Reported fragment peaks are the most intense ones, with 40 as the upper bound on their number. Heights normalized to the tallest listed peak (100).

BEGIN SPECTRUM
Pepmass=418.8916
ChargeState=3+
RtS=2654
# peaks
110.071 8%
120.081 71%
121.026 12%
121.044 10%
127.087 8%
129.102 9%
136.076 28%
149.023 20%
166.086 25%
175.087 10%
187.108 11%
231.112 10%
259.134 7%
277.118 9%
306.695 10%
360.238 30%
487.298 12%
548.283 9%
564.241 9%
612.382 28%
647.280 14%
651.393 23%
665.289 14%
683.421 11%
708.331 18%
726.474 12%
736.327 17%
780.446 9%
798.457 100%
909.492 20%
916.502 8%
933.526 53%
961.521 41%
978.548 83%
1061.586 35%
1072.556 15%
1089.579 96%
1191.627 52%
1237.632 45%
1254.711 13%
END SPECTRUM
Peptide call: REKLRDYQF
Posterior probability: 99%
Elemental formula: C56H87N17O16 | Theoretical neutral mass: 1253.6517 Da | Mass error: +1.0 ppm | Bond coverage: 3 of 8 | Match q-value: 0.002 | Protein's organism: Homo sapiens | Order taken from the database: R1-D6
Marked peaks: 166.086 -> y1, 798.457 -> b6, 961.521 -> b7, 1089.579 -> b8, 277.118 -> y2-NH3, 780.446 -> b6-H2O, 1072.556 -> b8-NH3, 933.526 -> a7, 1061.586 -> a8, 548.283 -> internal LRDY, 120.081 -> F immonium, 136.076 -> Y immonium

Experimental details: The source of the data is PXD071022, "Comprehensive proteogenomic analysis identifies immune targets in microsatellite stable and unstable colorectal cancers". Taxonomy: Homo sapiens. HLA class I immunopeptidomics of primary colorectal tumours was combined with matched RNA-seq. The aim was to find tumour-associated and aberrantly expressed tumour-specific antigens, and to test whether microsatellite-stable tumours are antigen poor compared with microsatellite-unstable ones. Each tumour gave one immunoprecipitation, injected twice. Conditions of this sample: material: primary tumor tissue (large intestine); clinical group: colorectal adenocarcinoma; extract: HLA class I peptides (W6/32 immunoprecipitation). Protease treatment was omitted before the peptides were measured. Which instrument? Orbitrap Ascend.